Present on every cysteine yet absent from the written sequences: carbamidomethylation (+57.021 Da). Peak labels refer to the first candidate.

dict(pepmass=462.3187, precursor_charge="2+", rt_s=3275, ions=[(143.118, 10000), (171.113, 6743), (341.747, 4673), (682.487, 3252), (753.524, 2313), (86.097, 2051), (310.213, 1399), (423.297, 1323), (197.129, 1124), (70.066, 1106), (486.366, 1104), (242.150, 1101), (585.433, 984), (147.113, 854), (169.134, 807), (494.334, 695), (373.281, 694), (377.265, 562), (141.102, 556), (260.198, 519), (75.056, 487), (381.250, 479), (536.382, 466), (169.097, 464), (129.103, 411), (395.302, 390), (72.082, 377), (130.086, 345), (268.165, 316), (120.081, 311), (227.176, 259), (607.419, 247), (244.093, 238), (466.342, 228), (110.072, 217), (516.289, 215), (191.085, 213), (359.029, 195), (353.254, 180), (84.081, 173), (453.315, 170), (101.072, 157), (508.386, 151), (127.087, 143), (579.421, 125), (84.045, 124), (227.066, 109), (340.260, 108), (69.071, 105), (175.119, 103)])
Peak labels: [(70.066, "Imm-P"), (72.082, "Imm-V"), (84.081, "Imm-K-NH3"), (86.097, "Imm-L/I"), (129.103, "y1-H2O"), (130.086, "y1-NH3"), (141.102, "int(AP-CO)"), (143.118, "a2"), (147.113, "y1"), (169.097, "int(AP)"), (169.134, "int(PV-CO)"), (171.113, "b2"), (197.129, "int(PV)"), (227.176, "int(LL)"), (242.150, "b3"), (260.198, "y2"), (268.165, "int(APV)"), (310.213, "int(PVL)"), (340.260, "int(LLL)"), (341.747, "y6++"), (373.281, "y3"), (377.265, "y7++"), (381.250, "int(IAPV)"), (423.297, "int(PVLL)"), (453.315, "parent-H2O++"), (486.366, "y4"), (536.382, "int(PVLLL)"), (585.433, "y5"), (682.487, "y6"), (753.524, "y7")]
Top candidate: GIAPVLLLK 0.99
Modified residues: none
Formula: C45H82N10O10
Theoretical neutral mass: 922.6215 Da
Source protein: Fe(3+)-dicitrate ABC transporter substrate-binding protein FecB (GPY51_10460, A0A6L9JS37)
Residues: 121-129
Protein's organism: Photorhabdus laumondii
Measured neutral mass: 922.623 Da

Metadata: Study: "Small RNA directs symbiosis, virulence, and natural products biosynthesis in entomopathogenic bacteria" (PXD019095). Material from Photorhabdus laumondii was analysed. Digestion protease: trypsin. Acquisition was done on Q Exactive.